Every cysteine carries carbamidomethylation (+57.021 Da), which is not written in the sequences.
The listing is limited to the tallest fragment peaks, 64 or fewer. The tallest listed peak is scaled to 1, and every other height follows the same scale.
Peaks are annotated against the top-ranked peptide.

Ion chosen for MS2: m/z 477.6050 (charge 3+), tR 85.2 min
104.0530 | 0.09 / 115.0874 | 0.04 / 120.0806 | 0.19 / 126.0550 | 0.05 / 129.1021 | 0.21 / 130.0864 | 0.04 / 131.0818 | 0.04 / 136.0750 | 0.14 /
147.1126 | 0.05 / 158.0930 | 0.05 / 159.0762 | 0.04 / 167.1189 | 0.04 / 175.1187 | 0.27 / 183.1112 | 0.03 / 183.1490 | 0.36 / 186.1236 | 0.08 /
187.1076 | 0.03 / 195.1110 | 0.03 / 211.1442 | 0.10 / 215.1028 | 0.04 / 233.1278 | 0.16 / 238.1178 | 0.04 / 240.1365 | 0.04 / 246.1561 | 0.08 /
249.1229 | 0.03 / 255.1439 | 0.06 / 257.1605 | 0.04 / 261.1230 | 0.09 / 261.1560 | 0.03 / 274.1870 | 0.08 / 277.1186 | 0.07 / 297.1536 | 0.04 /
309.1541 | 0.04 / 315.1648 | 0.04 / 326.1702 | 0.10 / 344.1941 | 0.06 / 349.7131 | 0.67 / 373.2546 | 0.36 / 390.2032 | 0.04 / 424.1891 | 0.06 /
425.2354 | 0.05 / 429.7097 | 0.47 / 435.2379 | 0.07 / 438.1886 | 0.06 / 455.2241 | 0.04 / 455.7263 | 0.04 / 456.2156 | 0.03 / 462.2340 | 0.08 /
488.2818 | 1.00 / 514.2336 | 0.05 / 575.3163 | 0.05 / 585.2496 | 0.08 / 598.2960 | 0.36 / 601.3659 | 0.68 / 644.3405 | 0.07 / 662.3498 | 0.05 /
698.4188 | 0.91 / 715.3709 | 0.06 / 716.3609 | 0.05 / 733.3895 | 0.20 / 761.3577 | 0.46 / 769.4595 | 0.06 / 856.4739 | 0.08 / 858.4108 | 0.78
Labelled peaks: 488.2818: y4, 698.4188: y6, 601.3659: y5, 349.7131: y6^2, 373.2546: y3, 183.1490: internal PL-28, 175.1187: y1, 733.3895: b7, 120.0806: immonium F, 211.1442: internal PL, 326.1702: internal PLD, 462.2340: b4, 274.1870: y2, 186.1236: b2, 644.3405: b6-18, 277.1186: internal EF, 769.4595: y7, 715.3709: b7-18, 662.3498: b6, 575.3163: b5, 158.0930: y1-17, 425.2354: internal PLDV, 716.3609: b7-17, 131.0818: internal SA-28, 297.1536: b3-18, 257.1605: y2-17, 315.1648: b3, 390.2032: internal EFL, 159.0762: internal SA, 215.1028: internal DV, 249.1229: internal EF-28, 187.1076: internal DV-28
Candidate sequences:
  GKEFLSAPLDVVR [99%]
Mods: none; Chemical formula: C65H107N17O19; Theoretical neutral mass: 1429.7929 Da; Mass error: +0.2 ppm; Intensity explained: 60%; Protein match: ABM domain-containing protein (BATR1942_20645, A0ABM5M4A9); Organism: Bacillus atrophaeus; Stretches of unproven order: G1-K2

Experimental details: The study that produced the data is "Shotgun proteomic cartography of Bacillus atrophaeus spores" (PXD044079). Material from Bacillus atrophaeus ATCC 9372 was analysed. Sample conditions: strain: ATCC 9372; material: spores; extract: SDS-PAGE single band, trypsin digest. Proteolysis was carried out with trypsin. Analysis was carried out on Q Exactive HF.